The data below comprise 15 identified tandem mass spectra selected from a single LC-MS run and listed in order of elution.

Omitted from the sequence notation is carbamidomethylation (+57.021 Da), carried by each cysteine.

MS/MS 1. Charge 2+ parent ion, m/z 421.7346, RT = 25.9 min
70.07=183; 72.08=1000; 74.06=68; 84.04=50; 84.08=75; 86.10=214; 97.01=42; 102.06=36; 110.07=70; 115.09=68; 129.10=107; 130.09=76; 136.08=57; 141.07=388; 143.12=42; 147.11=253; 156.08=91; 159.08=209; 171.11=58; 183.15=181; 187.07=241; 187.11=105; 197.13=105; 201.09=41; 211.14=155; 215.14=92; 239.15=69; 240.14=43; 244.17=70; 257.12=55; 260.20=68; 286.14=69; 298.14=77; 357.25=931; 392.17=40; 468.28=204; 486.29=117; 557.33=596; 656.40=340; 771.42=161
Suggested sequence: ADVAEPIK
Assignment confidence: 99%
Mods: none; Backbone bonds with an ion: 7 of 7
Matched peaks:
* 70.07 = imm P
* 72.08 = imm V
* 84.04 = imm E-H2O
* 84.08 = imm K-NH3
* 86.10 = imm L/I
* 102.06 = imm E
* 129.10 = y1-H2O
* 130.09 = y1-NH3
* 143.12 = int. VA-CO
* 147.11 = y1
* 159.08 = a2
* 171.11 = int. VA
* 183.15 = int. PI-CO
* 187.07 = b2
* 201.09 = int. AE
* 211.14 = int. PI
* 260.20 = y2
* 286.14 = b3
* 298.14 = int. AEP
* 357.25 = y3
* 468.28 = y4-H2O
* 486.29 = y4
* 557.33 = y5
* 656.40 = y6
* 771.42 = y7

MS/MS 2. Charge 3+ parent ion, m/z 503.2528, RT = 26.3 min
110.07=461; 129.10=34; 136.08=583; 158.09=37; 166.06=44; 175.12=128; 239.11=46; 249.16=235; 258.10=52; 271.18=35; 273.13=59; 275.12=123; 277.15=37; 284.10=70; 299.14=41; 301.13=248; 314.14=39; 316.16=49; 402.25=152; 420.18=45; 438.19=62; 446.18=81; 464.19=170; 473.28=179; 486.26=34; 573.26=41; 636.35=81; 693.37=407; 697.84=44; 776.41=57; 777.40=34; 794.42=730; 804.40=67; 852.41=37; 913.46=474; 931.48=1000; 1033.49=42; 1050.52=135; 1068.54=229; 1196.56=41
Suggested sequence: IYYHHTGYAGGIR
Assignment confidence: 99%
Mods: none; Backbone bonds with an ion: 10 of 12
Matched peaks:
* 110.07 = imm H
* 136.08 = imm Y
* 158.09 = y1-NH3
* 175.12 = y1
* 239.11 = int. HT
* 249.16 = a2
* 271.18 = y2-NH3
* 273.13 = int. YH-CO
* 275.12 = int. HH
* 277.15 = b2
* 301.13 = int. YH
* 402.25 = y4
* 438.19 = int. YHH
* 464.19 = int. YYH
* 473.28 = y5
* 573.26 = b10-H2O 2+
* 636.35 = y6
* 693.37 = y7
* 697.84 = y12 2+
* 776.41 = y8-H2O
* 794.42 = y8
* 913.46 = y9-H2O
* 931.48 = y9
* 1050.52 = y10-H2O
* 1068.54 = y10

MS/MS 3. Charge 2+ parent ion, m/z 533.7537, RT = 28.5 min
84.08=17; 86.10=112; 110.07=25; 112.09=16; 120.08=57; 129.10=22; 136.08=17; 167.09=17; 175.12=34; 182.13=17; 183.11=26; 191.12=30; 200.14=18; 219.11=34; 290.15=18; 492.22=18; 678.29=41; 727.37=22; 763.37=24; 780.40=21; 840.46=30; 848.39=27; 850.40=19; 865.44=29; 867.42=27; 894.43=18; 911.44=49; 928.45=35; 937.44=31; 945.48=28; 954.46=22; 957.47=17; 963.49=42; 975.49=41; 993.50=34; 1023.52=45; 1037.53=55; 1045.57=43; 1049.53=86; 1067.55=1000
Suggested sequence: FAAVADACGGK
Assignment confidence: 90%
Mods: only the fixed ones; Backbone bonds with an ion: 4 of 10
Matched peaks:
* 84.08 = imm K-NH3
* 120.08 = imm F
* 129.10 = y1-H2O
* 191.12 = a2
* 219.11 = b2
* 290.15 = b3
* 492.22 = y5
* 678.29 = y7
* 848.39 = y9

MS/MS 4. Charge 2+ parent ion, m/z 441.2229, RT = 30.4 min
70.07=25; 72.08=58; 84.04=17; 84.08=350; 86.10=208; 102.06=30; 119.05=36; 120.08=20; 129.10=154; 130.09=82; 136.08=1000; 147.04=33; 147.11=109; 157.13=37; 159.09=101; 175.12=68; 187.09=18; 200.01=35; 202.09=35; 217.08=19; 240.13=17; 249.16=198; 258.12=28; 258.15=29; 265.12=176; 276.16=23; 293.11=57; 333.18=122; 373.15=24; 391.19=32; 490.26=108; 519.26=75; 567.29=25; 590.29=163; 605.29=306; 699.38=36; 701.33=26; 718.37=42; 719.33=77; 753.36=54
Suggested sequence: YLDVSER
Assignment confidence: 99%
Mods: none; Backbone bonds with an ion: 5 of 6
Matched peaks:
* 72.08 = imm V
* 84.04 = imm E-H2O
* 86.10 = imm L/I
* 102.06 = imm E
* 136.08 = imm Y
* 175.12 = y1
* 217.08 = int. SE
* 249.16 = a2
* 391.19 = y3
* 490.26 = y4
* 605.29 = y5
* 718.37 = y6

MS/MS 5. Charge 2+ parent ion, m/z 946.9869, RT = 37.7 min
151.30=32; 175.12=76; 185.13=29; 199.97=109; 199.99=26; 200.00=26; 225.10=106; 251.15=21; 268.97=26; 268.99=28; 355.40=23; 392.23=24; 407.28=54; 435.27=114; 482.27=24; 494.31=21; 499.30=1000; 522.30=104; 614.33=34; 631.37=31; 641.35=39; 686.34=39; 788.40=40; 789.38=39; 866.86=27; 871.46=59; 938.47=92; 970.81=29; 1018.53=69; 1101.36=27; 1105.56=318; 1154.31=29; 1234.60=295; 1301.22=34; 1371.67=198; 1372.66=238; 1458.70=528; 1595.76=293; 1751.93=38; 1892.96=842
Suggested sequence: ALIHSHESFGTVDGPGIR
Assignment confidence: 99%
Mods: none; Backbone bonds with an ion: 11 of 17
Matched peaks:
* 175.12 = y1
* 185.13 = b2
* 225.10 = int. HS
* 251.15 = int. IH
* 407.28 = a4
* 435.27 = b4
* 482.27 = y5-NH3
* 494.31 = a5
* 499.30 = y5
* 522.30 = b5
* 614.33 = y6
* 641.35 = b6-H2O
* 686.34 = y13 2+
* 788.40 = b7
* 789.38 = y15-H2O 2+
* 871.46 = y9
* 938.47 = parent-NH3 2+
* 1018.53 = y10
* 1105.56 = y11
* 1234.60 = y12
* 1371.67 = y13
* 1372.66 = y13 isotope
* 1458.70 = y14
* 1595.76 = y15
* 1892.96 = parent

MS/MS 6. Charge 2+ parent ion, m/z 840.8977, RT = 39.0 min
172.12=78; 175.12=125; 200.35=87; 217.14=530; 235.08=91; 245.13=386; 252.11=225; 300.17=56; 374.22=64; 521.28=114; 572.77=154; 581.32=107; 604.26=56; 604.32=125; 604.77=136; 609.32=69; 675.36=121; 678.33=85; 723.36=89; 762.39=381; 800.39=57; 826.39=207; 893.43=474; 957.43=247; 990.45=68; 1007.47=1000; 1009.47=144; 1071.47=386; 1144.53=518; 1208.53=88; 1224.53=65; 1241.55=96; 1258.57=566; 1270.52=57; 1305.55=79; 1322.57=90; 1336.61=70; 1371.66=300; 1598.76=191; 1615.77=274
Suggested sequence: MIINHNMSAM(ox)FAQR as its M+1 isotope
Assignment confidence: 90%
Mods: oxidation on M10; Backbone bonds with an ion: 9 of 13
Matched peaks:
* 175.12 = y1
* 217.14 = a2
* 245.13 = b2
* 374.22 = y3
* 521.28 = y4
* 572.77 = y10-CH4SO 2+
* 581.32 = a5
* 604.32 = y5-CH4SO
* 604.77 = y10 2+
* 609.32 = b5
* 675.36 = y6-CH4SO
* 723.36 = b6
* 762.39 = y7-CH4SO
* 826.39 = y7
* 893.43 = y8-CH4SO
* 957.43 = y8
* 1007.47 = y9-CH4SO
* 1071.47 = y9
* 1144.53 = y10-CH4SO
* 1208.53 = y10
* 1258.57 = y11-CH4SO
* 1305.55 = y11-NH3
* 1322.57 = y11
* 1371.66 = y12-CH4SO

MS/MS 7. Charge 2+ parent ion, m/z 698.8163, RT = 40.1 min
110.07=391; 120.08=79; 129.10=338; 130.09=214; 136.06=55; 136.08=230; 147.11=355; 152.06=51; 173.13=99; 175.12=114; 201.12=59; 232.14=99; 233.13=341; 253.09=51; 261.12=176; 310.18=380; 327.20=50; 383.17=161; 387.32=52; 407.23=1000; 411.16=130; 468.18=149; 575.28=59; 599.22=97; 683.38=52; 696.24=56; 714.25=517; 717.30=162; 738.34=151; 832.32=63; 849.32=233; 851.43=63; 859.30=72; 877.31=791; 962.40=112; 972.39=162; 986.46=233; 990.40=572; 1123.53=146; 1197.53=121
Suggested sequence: ASDHGMDYLPYK
Assignment confidence: 99%
Mods: none; Backbone bonds with an ion: 9 of 11
Matched peaks:
* 110.07 = imm H
* 129.10 = y1-H2O
* 130.09 = y1-NH3
* 136.08 = imm Y
* 147.11 = y1
* 233.13 = int. PY-CO
* 253.09 = int. DH
* 261.12 = int. PY
* 310.18 = y2
* 383.17 = a4
* 407.23 = y3
* 411.16 = b4
* 468.18 = b5
* 599.22 = b6
* 683.38 = y5
* 696.24 = b7-H2O
* 714.25 = b7
* 849.32 = a8
* 859.30 = b8-H2O
* 877.31 = b8
* 962.40 = a9
* 972.39 = b9-H2O
* 986.46 = y8
* 990.40 = b9
* 1123.53 = y9

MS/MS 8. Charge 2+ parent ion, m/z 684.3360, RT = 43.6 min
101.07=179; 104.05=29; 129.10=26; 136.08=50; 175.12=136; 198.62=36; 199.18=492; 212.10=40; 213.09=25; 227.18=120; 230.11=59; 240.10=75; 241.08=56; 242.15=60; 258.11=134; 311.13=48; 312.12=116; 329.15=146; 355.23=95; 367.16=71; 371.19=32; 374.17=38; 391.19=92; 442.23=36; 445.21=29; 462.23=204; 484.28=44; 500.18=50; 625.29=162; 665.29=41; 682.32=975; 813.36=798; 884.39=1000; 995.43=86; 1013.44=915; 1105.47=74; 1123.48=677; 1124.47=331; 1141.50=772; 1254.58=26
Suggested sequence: LIQEAMGYASER
Assignment confidence: 99%
Mods: none; Backbone bonds with an ion: 10 of 11
Matched peaks:
* 104.05 = imm M
* 136.08 = imm Y
* 175.12 = y1
* 199.18 = a2
* 227.18 = b2
* 230.11 = int. QE-CO
* 240.10 = int. QE-H2O
* 242.15 = int. IQ
* 258.11 = int. QE
* 311.13 = int. QEA-H2O
* 329.15 = int. QEA
* 355.23 = b3
* 371.19 = int. IQE
* 374.17 = y3-NH3
* 391.19 = y3
* 442.23 = int. IQEA
* 445.21 = y4-NH3
* 462.23 = y4
* 484.28 = b4
* 625.29 = y5
* 665.29 = y6-NH3
* 682.32 = y6
* 813.36 = y7
* 884.39 = y8
* 995.43 = y9-H2O
* 1013.44 = y9
* 1123.48 = y10-H2O
* 1124.47 = y10-NH3
* 1141.50 = y10
* 1254.58 = y11

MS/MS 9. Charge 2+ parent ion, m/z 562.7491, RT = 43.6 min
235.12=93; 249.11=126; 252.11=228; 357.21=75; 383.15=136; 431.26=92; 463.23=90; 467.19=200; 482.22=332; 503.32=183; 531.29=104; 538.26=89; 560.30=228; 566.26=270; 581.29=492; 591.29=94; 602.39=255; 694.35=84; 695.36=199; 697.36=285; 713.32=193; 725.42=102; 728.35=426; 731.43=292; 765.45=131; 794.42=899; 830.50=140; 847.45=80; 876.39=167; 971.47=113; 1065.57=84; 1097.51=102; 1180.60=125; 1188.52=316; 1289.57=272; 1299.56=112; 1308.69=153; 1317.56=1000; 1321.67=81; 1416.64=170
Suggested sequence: VDDHVFYTE
Assignment confidence: 90%
Mods: none; Backbone bonds with an ion: 4 of 8
Matched peaks:
* 249.11 = y2
* 467.19 = b4
* 538.26 = a5
* 566.26 = b5
* 713.32 = b6
* 876.39 = b7
Probably mixed in: HNMVVFPLKDGTIPHEVQGK (4+, m/z 562.30): b2 252.11, b3 383.15, y4 431.26, b4 482.22, y5 560.30, b5 581.29, y6 697.36, b6 728.35, y7 794.42, y10 1065.57, y11 1180.60, y12 1308.69

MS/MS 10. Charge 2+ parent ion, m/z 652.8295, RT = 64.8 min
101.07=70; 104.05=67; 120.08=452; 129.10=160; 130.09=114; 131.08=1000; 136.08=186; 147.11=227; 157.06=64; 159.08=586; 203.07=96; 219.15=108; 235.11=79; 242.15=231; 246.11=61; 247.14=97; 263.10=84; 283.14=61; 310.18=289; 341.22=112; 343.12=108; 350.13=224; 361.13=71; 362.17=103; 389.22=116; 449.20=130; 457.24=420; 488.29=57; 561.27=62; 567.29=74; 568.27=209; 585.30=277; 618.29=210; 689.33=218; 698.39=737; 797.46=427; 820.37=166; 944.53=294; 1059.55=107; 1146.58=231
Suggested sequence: SASDFVLQFYK
Assignment confidence: 99%
Mods: none; Backbone bonds with an ion: 9 of 10
Matched peaks:
* 101.07 = imm Q
* 120.08 = imm F
* 129.10 = y1-H2O
* 130.09 = y1-NH3
* 131.08 = a2
* 136.08 = imm Y
* 147.11 = y1
* 159.08 = b2
* 203.07 = int. SD
* 219.15 = int. FV-CO
* 235.11 = int. DF-CO
* 242.15 = int. LQ
* 246.11 = b3
* 247.14 = int. FV
* 263.10 = int. DF
* 310.18 = y2
* 341.22 = int. VLQ
* 343.12 = b4-H2O
* 350.13 = int. SDF
* 361.13 = b4
* 362.17 = int. DFV
* 389.22 = int. LQF
* 449.20 = int. SDFV
* 457.24 = y3
* 488.29 = int. FVLQ
* 567.29 = y4-H2O
* 568.27 = y4-NH3
* 585.30 = y4
* 698.39 = y5
* 797.46 = y6
* 944.53 = y7
* 1059.55 = y8
* 1146.58 = y9
Probably mixed in: LGGQIVGSISGAVMAGGSQNR (3+, m/z 653.67): y5 561.27, y6 618.29, y7 689.33, y8 820.37

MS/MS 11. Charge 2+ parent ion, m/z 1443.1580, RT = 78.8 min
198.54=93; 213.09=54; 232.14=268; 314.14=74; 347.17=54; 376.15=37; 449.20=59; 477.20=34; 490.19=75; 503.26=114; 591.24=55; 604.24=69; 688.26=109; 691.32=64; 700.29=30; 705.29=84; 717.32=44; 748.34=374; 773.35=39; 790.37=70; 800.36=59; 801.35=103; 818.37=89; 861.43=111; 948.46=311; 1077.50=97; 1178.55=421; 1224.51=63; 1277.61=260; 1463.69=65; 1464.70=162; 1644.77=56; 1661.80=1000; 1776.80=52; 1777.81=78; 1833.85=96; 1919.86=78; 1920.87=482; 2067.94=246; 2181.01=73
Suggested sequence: TPDYNNLFSGDPTWVTESIGGMGVDGR
Assignment confidence: 99%
Mods: none; Backbone bonds with an ion: 20 of 26
Matched peaks:
* 213.09 = int. PD
* 232.14 = y2
* 314.14 = b3
* 347.17 = y3
* 376.15 = int. PDY
* 449.20 = a4
* 477.20 = b4
* 490.19 = int. PDYN
* 503.26 = y5
* 591.24 = b5
* 604.24 = int. PDYNN
* 688.26 = b6-NH3
* 691.32 = y7
* 705.29 = b6
* 717.32 = int. PDYNNL
* 748.34 = y8
* 790.37 = a7
* 800.36 = b7-H2O
* 801.35 = b7-NH3
* 818.37 = b7
* 861.43 = y9
* 948.46 = y10
* 1077.50 = y11
* 1178.55 = y12
* 1224.51 = b11
* 1277.61 = y13
* 1463.69 = y14
* 1644.77 = y16-NH3
* 1661.80 = y16
* 1776.80 = y17
* 1777.81 = y17 isotope
* 1833.85 = y18
* 1919.86 = b17-H2O
* 1920.87 = y19
* 2067.94 = y20
* 2181.01 = y21

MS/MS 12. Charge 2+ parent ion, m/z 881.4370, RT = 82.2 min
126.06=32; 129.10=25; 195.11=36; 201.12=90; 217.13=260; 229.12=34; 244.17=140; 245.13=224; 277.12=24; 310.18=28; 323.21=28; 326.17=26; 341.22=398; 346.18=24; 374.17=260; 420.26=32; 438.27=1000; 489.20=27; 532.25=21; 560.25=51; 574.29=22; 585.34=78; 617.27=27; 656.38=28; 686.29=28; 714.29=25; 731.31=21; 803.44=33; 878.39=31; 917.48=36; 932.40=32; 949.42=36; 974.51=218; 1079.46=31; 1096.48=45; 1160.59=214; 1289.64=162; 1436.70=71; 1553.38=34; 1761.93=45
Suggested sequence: DLPFEWGNFAFPPPK
Assignment confidence: 99%
Mods: none; Backbone bonds with an ion: 12 of 14
Matched peaks:
* 129.10 = y1-H2O
* 195.11 = int. PP
* 201.12 = a2
* 217.13 = int. PF-CO
* 229.12 = b2
* 244.17 = y2
* 245.13 = int. PF
* 277.12 = int. FE
* 323.21 = y3-H2O
* 326.17 = b3
* 341.22 = y3
* 374.17 = int. PFE
* 420.26 = y4-H2O
* 438.27 = y4
* 560.25 = int. PFEW
* 585.34 = y5
* 617.27 = int. PFEWG
* 656.38 = y6
* 731.31 = int. PFEWGN
* 803.44 = y7
* 917.48 = y8
* 974.51 = y9
* 1160.59 = y10
* 1289.64 = y11
* 1436.70 = y12

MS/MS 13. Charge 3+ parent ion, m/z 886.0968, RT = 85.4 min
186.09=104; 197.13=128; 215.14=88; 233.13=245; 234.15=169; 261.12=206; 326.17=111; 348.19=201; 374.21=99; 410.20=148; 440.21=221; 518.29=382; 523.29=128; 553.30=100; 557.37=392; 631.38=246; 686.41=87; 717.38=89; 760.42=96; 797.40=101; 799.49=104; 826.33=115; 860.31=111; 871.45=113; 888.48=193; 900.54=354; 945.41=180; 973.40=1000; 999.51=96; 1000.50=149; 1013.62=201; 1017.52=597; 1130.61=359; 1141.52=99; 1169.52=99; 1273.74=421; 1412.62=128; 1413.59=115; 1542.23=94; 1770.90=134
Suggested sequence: VGDEEGMMNFCIPYITIEPIISK
Assignment confidence: 90%
Mods: only the fixed ones; Backbone bonds with an ion: 7 of 22
Matched peaks:
* 234.15 = y2
* 374.21 = int. IPY
* 557.37 = y5
* 686.41 = y6
* 717.38 = int. PYITIE
* 799.49 = y7
* 900.54 = y8
* 1013.62 = y9
* 1273.74 = y11

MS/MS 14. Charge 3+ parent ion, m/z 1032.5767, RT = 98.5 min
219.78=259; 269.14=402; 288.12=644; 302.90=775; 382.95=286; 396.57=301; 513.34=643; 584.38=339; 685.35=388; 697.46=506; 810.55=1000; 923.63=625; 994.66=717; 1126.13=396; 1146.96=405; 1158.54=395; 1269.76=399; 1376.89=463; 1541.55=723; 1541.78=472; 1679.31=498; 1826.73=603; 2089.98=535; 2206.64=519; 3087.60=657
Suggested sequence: SAEVGIGALTMLTDAATANNTVAIIIAGPIVK
Assignment confidence: 90%
Mods: none; Backbone bonds with an ion: 8 of 31
Matched peaks:
* 288.12 = b3
* 513.34 = y5
* 584.38 = y6
* 685.35 = b8
* 697.46 = y7
* 810.55 = y8
* 923.63 = y9
* 994.66 = y10

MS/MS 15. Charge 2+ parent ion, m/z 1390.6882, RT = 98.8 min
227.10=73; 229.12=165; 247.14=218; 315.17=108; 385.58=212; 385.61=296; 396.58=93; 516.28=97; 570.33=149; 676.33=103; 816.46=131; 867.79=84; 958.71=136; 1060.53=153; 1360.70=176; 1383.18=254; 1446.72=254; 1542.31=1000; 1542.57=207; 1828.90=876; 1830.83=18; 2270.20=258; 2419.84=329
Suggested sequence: VFSNIDLYGPEVSEGIEDFVYLFK
Assignment confidence: 90%
Mods: none; Backbone bonds with an ion: 7 of 23
Matched peaks:
* 247.14 = b2
* 315.17 = int. SNI
* 570.33 = y4
* 676.33 = b6
* 816.46 = y6
* 1060.53 = y8
* 1446.72 = y12
* 1828.90 = y16

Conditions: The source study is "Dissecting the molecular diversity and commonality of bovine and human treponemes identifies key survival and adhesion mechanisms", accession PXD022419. Conditions of this sample: organism: Treponema phagedenis; material: cell pellet. Protein cleavage by trypsin. Instrument used: Q Exactive.